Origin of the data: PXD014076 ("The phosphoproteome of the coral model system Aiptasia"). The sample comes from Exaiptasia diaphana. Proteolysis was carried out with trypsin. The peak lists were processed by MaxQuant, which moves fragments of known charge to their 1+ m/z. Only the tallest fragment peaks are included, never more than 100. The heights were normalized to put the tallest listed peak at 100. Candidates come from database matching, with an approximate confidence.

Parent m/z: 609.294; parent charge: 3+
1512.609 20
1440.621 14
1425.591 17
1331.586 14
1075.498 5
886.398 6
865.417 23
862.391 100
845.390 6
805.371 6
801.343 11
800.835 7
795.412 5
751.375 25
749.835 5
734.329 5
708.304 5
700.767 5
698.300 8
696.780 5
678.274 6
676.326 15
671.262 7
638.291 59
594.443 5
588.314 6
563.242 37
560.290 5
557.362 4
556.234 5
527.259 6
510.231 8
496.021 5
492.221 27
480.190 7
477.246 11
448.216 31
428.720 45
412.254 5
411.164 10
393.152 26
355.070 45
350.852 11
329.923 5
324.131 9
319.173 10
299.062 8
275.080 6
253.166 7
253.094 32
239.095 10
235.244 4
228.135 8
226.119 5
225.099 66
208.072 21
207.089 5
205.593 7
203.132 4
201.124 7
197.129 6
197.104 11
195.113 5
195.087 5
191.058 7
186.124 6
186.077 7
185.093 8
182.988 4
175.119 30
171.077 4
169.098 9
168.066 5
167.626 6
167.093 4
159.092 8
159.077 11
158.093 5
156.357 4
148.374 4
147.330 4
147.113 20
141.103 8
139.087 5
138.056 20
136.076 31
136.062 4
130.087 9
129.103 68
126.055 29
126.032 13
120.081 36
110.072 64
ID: DHASVQINVGEIDESGR
Certainty: high
Elemental formula: C74H120N24O30
Calculated mass: 1824.8602 Da
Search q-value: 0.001
From protein: 40S ribosomal protein S21 (A0A913WTC3)
Location: 28-44
Organism: Exaiptasia diaphana
Observed mass: 1824.860 Da
Stretches of unproven order: D1-H2, S15-G16
Assignments: 110.07 -> immonium H, 158.09 -> y1-NH3+, 159.08 -> internal AS, 175.12 -> y1+, 225.10 -> a2+, 228.14 -> internal VQ, 253.09 -> b2+, 319.17 -> y3+, 324.13 -> b3+, 393.15 -> b4-H2O+, 411.16 -> b4+, 448.22 -> y4+, 492.22 -> b5-H2O+, 510.23 -> b5+, 563.24 -> y5+, 638.29 -> b6+, 676.33 -> y6+, 751.38 -> b7+, 805.37 -> y7+, 862.39 -> y8+, 865.42 -> b8+, 1075.50 -> y10+